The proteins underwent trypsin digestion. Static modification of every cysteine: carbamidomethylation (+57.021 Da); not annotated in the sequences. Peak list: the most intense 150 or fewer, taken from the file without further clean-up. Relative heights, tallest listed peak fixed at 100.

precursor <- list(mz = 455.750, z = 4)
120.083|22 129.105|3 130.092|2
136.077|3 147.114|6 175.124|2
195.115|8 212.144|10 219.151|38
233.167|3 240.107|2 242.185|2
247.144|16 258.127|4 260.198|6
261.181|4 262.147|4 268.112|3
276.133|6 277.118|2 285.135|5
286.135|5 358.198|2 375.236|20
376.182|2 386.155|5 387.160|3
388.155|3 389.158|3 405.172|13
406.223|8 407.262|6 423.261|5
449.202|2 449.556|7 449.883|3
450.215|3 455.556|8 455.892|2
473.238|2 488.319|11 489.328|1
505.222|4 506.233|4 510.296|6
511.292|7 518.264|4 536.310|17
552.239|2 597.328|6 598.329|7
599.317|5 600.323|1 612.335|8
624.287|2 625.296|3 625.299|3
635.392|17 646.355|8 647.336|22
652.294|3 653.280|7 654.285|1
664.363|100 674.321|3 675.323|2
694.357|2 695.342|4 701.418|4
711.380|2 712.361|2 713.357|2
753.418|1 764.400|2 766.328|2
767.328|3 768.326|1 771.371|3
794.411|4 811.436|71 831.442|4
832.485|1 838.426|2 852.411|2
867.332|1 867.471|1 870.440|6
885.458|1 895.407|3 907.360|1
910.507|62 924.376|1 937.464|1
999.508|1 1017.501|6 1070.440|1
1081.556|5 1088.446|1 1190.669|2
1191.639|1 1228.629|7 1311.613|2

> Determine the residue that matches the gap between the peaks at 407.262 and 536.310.
Gap 129.048: glutamate (E), residue mass 129.043.

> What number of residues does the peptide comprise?
It contains 14 residues.

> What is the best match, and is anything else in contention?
{"SYPHLRRVFQEFIK": 0.90}

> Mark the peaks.
147.114 y1 | 260.198 y2 | 407.262 y3 | 536.310 y4 | 664.363 y5 | 811.436 y6 | 406.223 y6++ | 910.507 b7 | 646.355 y5-H2O | 647.336 y5-NH3 | 794.411 y6-NH3 | 219.151 internal VF-CO | 247.144 internal VF | 276.133 internal FQ | 277.118 internal EF | 518.264 internal QEFI | 120.083 Imm-F | 136.077 Imm-Y

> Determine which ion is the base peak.
It is y5 at m/z 664.363: the last 5 residues (QEFIK), charge 1+.